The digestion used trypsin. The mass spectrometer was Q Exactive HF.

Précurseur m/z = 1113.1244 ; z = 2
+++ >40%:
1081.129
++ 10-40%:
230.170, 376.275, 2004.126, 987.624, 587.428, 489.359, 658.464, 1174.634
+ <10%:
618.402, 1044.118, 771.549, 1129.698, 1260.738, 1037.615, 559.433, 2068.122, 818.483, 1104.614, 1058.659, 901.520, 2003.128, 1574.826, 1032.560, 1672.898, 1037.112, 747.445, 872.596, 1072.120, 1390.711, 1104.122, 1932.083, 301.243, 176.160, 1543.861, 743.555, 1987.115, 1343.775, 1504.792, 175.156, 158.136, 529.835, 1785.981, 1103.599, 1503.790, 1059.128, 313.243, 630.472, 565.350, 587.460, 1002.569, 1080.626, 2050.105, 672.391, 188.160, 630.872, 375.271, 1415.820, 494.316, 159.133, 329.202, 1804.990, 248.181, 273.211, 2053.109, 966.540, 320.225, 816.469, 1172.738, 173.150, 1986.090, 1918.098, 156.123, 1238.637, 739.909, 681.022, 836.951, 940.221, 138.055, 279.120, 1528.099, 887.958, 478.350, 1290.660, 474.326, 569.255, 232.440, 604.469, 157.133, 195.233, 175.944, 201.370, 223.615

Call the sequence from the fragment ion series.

Precursor (2+) at m/z 1113.1244: neutral mass 2224.234 Da.

y ladder (C-terminus first), start = water + proton (19.018):
y1 376.275: +357.257 = K(+229.16)
y2 489.359: +113.084 = L/I
y3 618.402: +129.043 = E
y4 747.445: +129.043 = E
y5 818.483: +71.038 = A
y(n) 1238.637: +420.154 = an open gap
End of the y ladder to MH+: 986.60 = an open gap

b ions in order from the N-terminus, measured from a proton (1.007):
b1 587.428: +586.421 = K(+229.16) with the terminal +229.16
b2 658.464: +71.036 = A
b3 771.549: +113.085 = L/I
b4 872.596: +101.047 = T
b5 987.624: +115.028 = D
b6 1058.659: +71.035 = A
b7 1129.698: +71.039 = A
b8 1260.738: +131.040 = M

The complement of y 818.483 lies 147.03 from b 1260.738: M(+15.99)

matched_peptide = [+229.1629]-K[+229.1629]AITDAAMM[+15.9949]AEELK[+229.1629]; calculated_mass = 2224.242 Da. The masses do not tell L from I, so that choice is not read from the ladders.

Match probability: 0.98
Fragment assignments: [(230.170, "cleaved tag"), (376.275, "y1+"), (489.359, "y2+"), (559.433, "a1+"), (565.350, "b7++"), (587.428, "b1+"), (618.402, "y3+"), (630.472, "a2+"), (630.872, "b8++"), (658.464, "b2+"), (739.909, "b10++"), (743.555, "a3+"), (747.445, "y4+"), (771.549, "b3+"), (818.483, "y5+"), (872.596, "b4+"), (901.520, "y6-CH4SO+"), (987.624, "b5+"), (1032.560, "y7-CH4SO+"), (1058.659, "b6+"), (1081.129, "parent-CH4SO++"), (1103.599, "y8-CH4SO+"), (1104.122, "parent-H2O++"), (1104.614, "parent-NH3++"), (1129.698, "b7+"), (1174.634, "y9-CH4SO+"), (1238.637, "y9+"), (1260.738, "b8+"), (1343.775, "b9-CH4SO+"), (1390.711, "y11-CH4SO+"), (1503.790, "y12-CH4SO+"), (1504.792, "y12-CH4SO+ M+1"), (1543.861, "b11-CH4SO+"), (1574.826, "y13-CH4SO+"), (1672.898, "b12-CH4SO+"), (1785.981, "b13-CH4SO+")]